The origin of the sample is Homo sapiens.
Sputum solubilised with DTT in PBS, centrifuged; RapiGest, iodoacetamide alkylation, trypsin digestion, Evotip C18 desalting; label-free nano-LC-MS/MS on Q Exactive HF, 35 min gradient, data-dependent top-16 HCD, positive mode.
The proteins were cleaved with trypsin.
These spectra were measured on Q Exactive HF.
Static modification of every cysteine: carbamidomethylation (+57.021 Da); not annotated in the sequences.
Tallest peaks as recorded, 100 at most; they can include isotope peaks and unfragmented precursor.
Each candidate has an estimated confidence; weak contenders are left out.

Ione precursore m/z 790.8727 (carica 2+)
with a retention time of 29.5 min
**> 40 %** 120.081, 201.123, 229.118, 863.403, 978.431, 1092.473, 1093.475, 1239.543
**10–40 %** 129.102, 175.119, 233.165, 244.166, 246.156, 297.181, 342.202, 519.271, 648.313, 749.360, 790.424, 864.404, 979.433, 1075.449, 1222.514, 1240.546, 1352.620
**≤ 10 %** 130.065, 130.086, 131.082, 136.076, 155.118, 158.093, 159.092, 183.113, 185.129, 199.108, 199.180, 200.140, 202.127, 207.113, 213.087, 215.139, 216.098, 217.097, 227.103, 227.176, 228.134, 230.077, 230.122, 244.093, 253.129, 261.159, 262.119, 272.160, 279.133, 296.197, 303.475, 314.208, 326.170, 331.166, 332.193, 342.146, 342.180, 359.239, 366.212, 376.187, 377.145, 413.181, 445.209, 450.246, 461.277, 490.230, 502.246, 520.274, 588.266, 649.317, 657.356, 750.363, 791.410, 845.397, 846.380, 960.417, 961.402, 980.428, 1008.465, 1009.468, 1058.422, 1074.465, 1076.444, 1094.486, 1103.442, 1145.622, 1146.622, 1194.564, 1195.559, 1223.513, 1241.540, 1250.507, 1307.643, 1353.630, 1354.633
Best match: N(deam)LLFNDNTECLAR
P(correct): 99%
Close rivals: none
Mods: deamidation on N1; Monoisotopic mass: 1579.7301 Da; Precursor mass error: +0.5 ppm; Intensity explained: 78%; Cleavages seen: 11 of 12; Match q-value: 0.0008; Protein match: Lactotransferrin (LTF, P02788); Protein positions: 659-671; Protein's organism: Homo sapiens; Stretches of unproven order: N1-L2
Assignments: 175.119 (y1); 246.156 (y2); 359.239 (y3); 519.271 (y4); 648.313 (y5); 749.360 (y6); 863.403 (y7); 978.431 (y8); 1092.473 (y9); 1239.543 (y10); 1352.620 (y11); 229.118 (b2); 342.202 (b3); 1222.514 (b10); 158.093 (y1-NH3); 502.246 (y4-NH3); 845.397 (y7-H2O); 846.380 (y7-NH3); 960.417 (y8-H2O); 961.402 (y8-NH3); 1074.465 (y9-H2O); 1075.449 (y9-NH3); 201.123 (a2); 314.208 (a3); 185.129 (internal LA); 199.180 (internal LL-CO); 216.098 (internal NT); 227.176 (internal LL); 230.077 (internal ND); 233.165 (internal LF-CO); 261.159 (internal LF); 262.119 (internal FN); 377.145 (internal FND); 490.230 (internal LFND); 120.081 (immonium F); 202.127 (a2 M+1); 230.122 (b2 M+1); 520.274 (y4 M+1); 649.317 (y5 M+1); 750.363 (y6 M+1); 864.404 (y7 M+1); 979.433 (y8 M+1); 980.428 (y8 M+2); 1076.444 (y9-NH3 M+1); 1093.475 (y9 M+1); 1094.486 (y9 M+2); 1223.513 (b10 M+1); 1240.546 (y10 M+1); 1241.540 (y10 M+2); 1353.630 (y11 M+1); 1354.633 (y11 M+2)